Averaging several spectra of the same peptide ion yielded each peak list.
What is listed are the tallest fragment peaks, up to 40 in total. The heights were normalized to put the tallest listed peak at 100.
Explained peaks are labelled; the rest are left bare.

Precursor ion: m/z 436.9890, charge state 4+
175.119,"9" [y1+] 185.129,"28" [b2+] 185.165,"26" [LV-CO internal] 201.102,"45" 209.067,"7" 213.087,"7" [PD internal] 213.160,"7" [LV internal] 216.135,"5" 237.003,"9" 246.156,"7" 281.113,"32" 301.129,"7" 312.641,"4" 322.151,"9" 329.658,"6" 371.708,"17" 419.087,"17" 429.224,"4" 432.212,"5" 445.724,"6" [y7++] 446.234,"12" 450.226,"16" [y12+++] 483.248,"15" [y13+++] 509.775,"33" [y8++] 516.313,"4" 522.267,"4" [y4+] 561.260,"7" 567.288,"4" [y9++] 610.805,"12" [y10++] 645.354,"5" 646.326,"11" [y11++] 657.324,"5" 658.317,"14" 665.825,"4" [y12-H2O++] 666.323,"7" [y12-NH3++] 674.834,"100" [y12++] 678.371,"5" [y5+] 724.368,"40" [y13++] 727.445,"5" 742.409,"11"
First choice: IALVGASDKPDRPSYR, probability 99%
Mods: none | Calculated monoisotopic mass: 1743.9268 Da | Share of listed intensity explained: 58% | Backbone bonds with an ion: 11 of 15 | Protein's organism: Escherichia coli | Order not shown by the fragments: I1-A2, P10-D11, P13-Y15

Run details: Organism: Escherichia coli. Fragmentation type: HCD.